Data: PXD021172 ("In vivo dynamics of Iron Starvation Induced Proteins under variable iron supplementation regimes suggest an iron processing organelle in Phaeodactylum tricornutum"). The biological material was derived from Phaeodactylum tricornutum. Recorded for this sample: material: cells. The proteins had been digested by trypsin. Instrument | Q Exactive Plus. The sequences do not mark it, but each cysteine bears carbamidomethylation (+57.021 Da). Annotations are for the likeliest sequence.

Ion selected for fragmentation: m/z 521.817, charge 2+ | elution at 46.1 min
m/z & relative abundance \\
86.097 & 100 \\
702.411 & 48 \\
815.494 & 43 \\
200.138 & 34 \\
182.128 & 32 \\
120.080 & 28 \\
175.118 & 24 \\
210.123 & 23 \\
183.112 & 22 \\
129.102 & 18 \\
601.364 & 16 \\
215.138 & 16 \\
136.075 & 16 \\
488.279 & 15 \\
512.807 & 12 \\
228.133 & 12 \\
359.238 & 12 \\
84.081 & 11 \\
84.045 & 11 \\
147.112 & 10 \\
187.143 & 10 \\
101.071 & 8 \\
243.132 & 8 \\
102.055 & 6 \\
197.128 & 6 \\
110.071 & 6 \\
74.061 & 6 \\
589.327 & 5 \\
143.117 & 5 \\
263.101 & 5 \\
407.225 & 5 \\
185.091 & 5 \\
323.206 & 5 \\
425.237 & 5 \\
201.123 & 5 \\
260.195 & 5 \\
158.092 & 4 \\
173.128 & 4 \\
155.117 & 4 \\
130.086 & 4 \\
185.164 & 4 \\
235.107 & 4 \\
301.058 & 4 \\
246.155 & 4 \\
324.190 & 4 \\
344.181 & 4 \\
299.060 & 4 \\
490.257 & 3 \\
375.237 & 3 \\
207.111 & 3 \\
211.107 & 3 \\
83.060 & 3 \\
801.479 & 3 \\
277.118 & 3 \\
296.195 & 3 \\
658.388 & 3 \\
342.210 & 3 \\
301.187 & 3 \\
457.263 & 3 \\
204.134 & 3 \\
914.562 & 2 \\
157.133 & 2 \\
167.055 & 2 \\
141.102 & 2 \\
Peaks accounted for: 175.12 y1 +R, 246.16 y2 +A, 359.24 y3 +L, 488.28 y4 +E, 601.36 y5 +L, 301.19 y5^2, 702.41 y6 +T, 815.49 y7 +I, 914.56 y8 +V, 228.13 b2 +QV, 158.09 y1-17, 342.21 y3-17, 210.12 b2-18, 211.11 b2-17, 323.21 b3-18, 324.19 b3-17, 425.24 b4-17, 101.07 a1, 200.14 a2, 512.81 precursor-18^2, 187.14 internal IT-28, 197.13 internal IT-18, 215.14 internal IT, 243.13 internal LE, 344.18 internal TLE, 457.26 internal ITLE, 74.06 imm T, 84.05 imm E-18, 86.10 imm L/I, 102.06 imm E
Best hit: QVITLELAR - 99%
Mods: none | Elemental formula: C46H83N13O14 | Calculated mass: 1041.6182 Da | Explained intensity: 65% | Bonds covered: 8 of 8 | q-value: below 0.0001 | Protein match: Mechanosensitive ion channel MscS domain-containing protein (PHATRDRAFT_44310, B7FTN4) | Location: 272-280 | Taxon: Phaeodactylum tricornutum | Order taken from the database: none